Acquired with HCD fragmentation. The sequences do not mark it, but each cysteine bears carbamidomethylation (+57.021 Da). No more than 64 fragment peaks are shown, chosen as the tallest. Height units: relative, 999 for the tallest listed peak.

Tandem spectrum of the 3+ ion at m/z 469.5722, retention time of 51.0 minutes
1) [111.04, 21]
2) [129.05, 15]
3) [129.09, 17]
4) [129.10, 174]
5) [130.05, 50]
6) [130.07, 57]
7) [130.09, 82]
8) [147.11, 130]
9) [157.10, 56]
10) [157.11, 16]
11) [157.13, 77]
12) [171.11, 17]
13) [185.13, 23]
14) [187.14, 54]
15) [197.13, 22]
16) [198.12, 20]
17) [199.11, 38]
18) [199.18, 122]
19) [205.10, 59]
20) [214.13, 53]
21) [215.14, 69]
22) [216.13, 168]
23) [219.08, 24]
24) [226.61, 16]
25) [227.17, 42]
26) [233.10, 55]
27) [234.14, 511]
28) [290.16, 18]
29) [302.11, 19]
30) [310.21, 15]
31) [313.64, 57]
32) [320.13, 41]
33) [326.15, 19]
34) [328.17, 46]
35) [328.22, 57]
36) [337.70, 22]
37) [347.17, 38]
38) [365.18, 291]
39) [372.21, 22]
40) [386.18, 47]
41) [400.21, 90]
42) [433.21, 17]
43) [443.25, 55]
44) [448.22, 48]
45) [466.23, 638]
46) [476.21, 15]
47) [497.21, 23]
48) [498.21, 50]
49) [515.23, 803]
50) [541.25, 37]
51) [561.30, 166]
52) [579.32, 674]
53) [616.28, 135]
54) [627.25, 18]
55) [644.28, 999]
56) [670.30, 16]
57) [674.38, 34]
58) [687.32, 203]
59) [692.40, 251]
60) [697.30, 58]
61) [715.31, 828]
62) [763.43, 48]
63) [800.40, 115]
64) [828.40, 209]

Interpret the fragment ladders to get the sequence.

At charge 3+, a precursor m/z of 469.5722 gives a neutral mass of 1405.695 Da.

y series, C-terminal end first, starting from the mass of water plus a proton (19.018):
y1 147.11: +128.09 = K
y2 234.14: +87.03 = S
y3 365.18: +131.04 = M
y4 466.23: +101.05 = T
y5 579.32: +113.09 = L/I
y6 692.40: +113.08 = L/I
y7 763.43: +71.03 = A
Gap from the last y ion to MH+: 643.27 = an unassigned stretch

We read the b series from the N-terminus, starting from a proton (1.007):
b2 214.13: +213.12 = tentatively G + R, or N + V, order unknown
b3 400.21: +186.08 = W
b4 515.23: +115.02 = D
b5 644.28: +129.05 = E
b6 715.31: +71.03 = A
b7 828.40: +113.09 = L/I

From these steps alone: <gap 213.12>WDEALLTMSK. Read L as L or I.

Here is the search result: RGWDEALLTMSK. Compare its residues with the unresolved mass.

RG weighs 213.123, for the gap of 213.12.
Total: 1405.702 Da calculated, 1405.695 Da from the precursor.

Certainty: very high, 99%
Fragment assignments: 147.11: y1, 234.14: y2, 365.18: y3, 466.23: y4, 579.32: y5, 290.16: y5 2+, 692.40: y6, 763.43: y7, 214.13: b2, 400.21: b3, 515.23: b4, 644.28: b5, 715.31: b6, 828.40: b7, 129.10: y1-H2O, 130.09: y1-NH3, 216.13: y2-H2O, 347.17: y3-H2O, 448.22: y4-H2O, 561.30: y5-H2O, 674.38: y6-H2O, 337.70: y6-H2O 2+, 498.21: b4-NH3, 627.25: b5-NH3, 313.64: b5-H2O 2+, 697.30: b6-H2O, 372.21: a3, 616.28: a5, 687.32: a6, 800.40: a7, 157.13: int AL-CO, 185.13: int AL, 187.14: int LT-CO, 197.13: int LT-H2O, 199.18: int LL-CO, 205.10: int TM-CO, 215.14: int LT, 219.08: int MS, 227.17: int LL, 233.10: int TM, 302.11: int WD, 310.21: int LLT-H2O, 320.13: int TMS, 328.22: int LLT, 433.21: int LTMS